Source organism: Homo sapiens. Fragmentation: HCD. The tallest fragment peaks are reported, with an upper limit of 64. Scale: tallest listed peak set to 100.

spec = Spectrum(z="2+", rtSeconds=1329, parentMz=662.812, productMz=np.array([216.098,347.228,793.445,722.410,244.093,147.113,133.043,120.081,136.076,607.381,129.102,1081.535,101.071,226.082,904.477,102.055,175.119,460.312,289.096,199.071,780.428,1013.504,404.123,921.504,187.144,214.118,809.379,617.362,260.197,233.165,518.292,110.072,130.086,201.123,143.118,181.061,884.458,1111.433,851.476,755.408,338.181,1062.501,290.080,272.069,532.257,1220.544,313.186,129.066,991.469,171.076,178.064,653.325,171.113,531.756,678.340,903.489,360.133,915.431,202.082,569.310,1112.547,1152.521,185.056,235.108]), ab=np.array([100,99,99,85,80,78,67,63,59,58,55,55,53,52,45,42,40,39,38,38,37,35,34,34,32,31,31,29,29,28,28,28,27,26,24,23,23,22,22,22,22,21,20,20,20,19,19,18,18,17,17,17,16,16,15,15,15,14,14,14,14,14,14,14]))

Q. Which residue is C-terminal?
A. Residue: lysine (K).

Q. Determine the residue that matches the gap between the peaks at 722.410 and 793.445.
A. The spacing comes out at 71.035. That corresponds to alanine (A), residue mass 71.037.

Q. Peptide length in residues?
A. Residue count: 11.

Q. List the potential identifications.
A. NEC(cam)QAN(deam)FISIK
Reliability: near certain, 99%

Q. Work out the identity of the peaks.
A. [(147.11, "y(1)"), (260.20, "y(2)"), (347.23, "y(3)"), (460.31, "y(4)"), (607.38, "y(5)"), (722.41, "y(6)"), (793.45, "y(7)"), (921.50, "y(8)"), (1081.54, "y(9)"), (244.09, "b(2)"), (404.12, "b(3)"), (129.10, "y(1)-H2O"), (130.09, "y(1)-NH3"), (903.49, "y(8)-H2O"), (904.48, "y(8)-NH3"), (226.08, "b(2)-H2O"), (216.10, "a(2)"), (201.12, "internal IS"), (272.07, "internal EC(cam)-H2O"), (289.10, "internal C(cam)Q"), (290.08, "internal EC(cam)"), (360.13, "internal C(cam)QA"), (101.07, "imm Q"), (102.06, "imm E"), (120.08, "imm F"), (133.04, "imm C(cam)")]

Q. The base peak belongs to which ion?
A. Peak at m/z 216.098, assigned a(2): the first 2 residues (NE), charge 1+, minus CO.

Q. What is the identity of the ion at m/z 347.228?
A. At m/z 347.228 the ion is y(3), which denotes the last 3 residues (SIK), charge 1+.

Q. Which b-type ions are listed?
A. b2 and b3.

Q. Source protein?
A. Transitional endoplasmic reticulum ATPase (VCP, P55072), residues 533 to 543.